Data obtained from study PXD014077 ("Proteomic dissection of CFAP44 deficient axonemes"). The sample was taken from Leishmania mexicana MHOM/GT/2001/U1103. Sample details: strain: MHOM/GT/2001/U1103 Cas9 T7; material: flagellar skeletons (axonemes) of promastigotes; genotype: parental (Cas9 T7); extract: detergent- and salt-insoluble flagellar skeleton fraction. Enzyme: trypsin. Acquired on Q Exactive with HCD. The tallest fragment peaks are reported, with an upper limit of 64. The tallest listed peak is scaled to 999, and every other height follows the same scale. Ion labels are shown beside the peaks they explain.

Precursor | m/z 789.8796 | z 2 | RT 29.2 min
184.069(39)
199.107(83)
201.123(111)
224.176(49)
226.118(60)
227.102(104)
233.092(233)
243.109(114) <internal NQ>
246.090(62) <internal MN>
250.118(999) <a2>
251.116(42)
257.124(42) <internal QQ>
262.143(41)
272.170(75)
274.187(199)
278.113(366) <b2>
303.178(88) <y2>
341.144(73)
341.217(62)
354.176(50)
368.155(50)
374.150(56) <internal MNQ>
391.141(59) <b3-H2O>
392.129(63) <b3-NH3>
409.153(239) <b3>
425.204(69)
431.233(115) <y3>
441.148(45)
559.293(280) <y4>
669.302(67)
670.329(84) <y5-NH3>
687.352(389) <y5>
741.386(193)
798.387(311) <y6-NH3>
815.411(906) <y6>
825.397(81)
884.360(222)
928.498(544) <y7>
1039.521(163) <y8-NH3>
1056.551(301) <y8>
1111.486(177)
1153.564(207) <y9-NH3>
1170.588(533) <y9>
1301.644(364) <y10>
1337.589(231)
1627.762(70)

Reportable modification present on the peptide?
No, none.

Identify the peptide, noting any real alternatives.
NYMNQIQQQQQR
Assignment confidence: very strong